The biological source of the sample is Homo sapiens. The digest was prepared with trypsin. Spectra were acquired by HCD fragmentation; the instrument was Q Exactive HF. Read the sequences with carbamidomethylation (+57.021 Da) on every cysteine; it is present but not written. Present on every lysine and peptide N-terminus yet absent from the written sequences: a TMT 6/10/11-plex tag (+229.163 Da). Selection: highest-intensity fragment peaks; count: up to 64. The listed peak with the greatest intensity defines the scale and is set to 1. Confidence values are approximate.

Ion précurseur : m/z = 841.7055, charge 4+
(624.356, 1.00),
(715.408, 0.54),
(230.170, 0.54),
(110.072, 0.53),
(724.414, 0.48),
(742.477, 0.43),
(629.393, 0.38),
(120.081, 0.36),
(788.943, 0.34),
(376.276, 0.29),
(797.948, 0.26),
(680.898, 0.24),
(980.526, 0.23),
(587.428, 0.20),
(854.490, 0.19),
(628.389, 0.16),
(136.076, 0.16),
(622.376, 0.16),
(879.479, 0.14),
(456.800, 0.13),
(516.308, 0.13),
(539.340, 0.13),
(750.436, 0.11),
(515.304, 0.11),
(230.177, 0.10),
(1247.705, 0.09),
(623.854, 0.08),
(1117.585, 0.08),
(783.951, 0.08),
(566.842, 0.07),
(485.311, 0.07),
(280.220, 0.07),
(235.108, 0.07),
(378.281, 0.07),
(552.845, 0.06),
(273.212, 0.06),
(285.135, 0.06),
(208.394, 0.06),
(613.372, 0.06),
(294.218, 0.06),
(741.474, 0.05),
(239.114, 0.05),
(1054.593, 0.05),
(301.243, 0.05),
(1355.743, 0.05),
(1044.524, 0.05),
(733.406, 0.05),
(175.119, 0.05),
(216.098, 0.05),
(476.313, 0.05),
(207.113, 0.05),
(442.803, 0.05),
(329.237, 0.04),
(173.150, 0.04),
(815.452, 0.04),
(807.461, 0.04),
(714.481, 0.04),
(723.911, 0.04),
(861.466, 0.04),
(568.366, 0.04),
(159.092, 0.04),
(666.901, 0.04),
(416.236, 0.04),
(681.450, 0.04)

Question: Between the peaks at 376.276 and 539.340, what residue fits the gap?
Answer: The gap amounts to 163.064; the matching residue is tyrosine (Y) at residue mass 163.063.

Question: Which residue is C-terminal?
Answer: K = lysine.

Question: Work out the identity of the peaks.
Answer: 624.356 (b(7) 2+) | 715.408 (b(9)-H2O 2+) | 230.170 (cleaved tag) | 110.072 (H immonium) | 724.414 (b(9) 2+) | 120.081 (F immonium) | 788.943 (b(10)-H2O 2+) | 376.276 (y(1)) | 797.948 (b(10) 2+) | 680.898 (b(8) 2+) | 980.526 (y(6)-CH4SO) | 587.428 (b(1)) | 854.490 (b(11) 2+) | 136.076 (Y immonium) | 622.376 (y(3)-CH4SO) | 879.479 (y(5)-CH4SO) | 456.800 (b(4) 2+) | 539.340 (y(2)) | 750.436 (y(4)-CH4SO) | 1247.705 (b(7)) | 1117.585 (y(7)-CH4SO) | 566.842 (b(6) 2+) | 485.311 (b(5) 2+) | 235.108 (SF internal) | 285.135 (FH internal) | 294.218 (b(1) 2+) | 239.114 (HT internal) | 1044.524 (y(6)) | 216.098 (TN internal) | 207.113 (SF-CO internal)

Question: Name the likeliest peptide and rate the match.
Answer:
1. KPVEGYDISFLITNFHTEQM[+15.9949]YK | almost certain

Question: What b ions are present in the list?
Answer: b1, b4, b5, b6, b7, b8, b9, b10 and b11.